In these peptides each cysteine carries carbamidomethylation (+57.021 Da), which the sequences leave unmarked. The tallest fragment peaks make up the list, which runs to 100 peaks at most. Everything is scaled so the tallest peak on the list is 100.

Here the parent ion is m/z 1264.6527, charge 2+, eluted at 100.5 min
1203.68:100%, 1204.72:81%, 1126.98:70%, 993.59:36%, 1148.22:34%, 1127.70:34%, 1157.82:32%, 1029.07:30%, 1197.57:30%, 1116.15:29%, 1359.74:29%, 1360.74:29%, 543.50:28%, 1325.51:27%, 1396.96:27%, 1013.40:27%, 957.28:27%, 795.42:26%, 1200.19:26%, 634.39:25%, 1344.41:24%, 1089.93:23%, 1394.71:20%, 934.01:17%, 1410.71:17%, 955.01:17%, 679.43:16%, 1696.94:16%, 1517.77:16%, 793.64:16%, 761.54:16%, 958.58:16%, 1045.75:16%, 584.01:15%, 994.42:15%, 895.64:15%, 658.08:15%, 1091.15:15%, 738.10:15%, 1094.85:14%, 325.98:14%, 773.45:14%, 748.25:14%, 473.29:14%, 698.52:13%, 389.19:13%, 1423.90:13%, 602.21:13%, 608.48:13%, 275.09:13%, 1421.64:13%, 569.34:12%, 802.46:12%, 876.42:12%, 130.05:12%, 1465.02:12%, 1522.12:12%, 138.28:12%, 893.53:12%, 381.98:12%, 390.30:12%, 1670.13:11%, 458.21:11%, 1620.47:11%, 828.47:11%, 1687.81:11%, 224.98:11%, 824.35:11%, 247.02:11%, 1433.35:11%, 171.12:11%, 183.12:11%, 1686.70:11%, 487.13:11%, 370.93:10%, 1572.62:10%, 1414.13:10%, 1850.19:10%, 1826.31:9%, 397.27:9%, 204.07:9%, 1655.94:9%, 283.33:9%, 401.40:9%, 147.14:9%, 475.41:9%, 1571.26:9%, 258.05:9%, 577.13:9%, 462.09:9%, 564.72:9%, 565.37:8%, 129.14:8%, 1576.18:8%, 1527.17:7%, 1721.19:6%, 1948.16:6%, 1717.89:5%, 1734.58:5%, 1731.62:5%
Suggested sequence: EM[Oxidation]PVGGAALDLVGVPLPEETFTAAK
Conf.: 0.90
Mods: oxidation on M2 | Molecular formula: C113H182N26O37S | Theoretical neutral mass: 2527.2880 Da | Bonds covered: 10 of 24 | Observed mass: 2527.291 Da
Assignments:
- y1, 147.14
- y9, 993.59
- y11, 1203.68
- y13, 1359.74
- y16, 1686.70
- y23++, 1126.98
- y24++, 1200.19
- b4, 473.29
- b7, 658.08
- b10, 957.28
- b14, 1325.51
- y1-H2O, 129.14
- y1-NH3, 130.05
- b6-H2O, 569.34
- b9-H2O, 824.35
- b16-H2O, 1517.77
- y9 13C, 994.42
- y11 13C, 1204.72
- y13 13C, 1360.74
- y16 13C, 1687.81

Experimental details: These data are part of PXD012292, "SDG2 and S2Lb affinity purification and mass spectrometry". In terms of species, the sample is from Arabidopsis thaliana. Affinity purification-mass spectrometry was used to identify proteins interacting with the Arabidopsis histone H3K4 methyltransferase SDG2 and the COMPASS-like subunit S2Lb. Immunoprecipitates from myc-SDG2 and S2Lb-GFP expressing seedlings were compared with wild-type seedling controls across biological replicates. The enzyme used for digestion was trypsin. Instrument | Orbitrap Fusion. Low-resolution MS/MS; allow 0.5 m/z on fragment masses.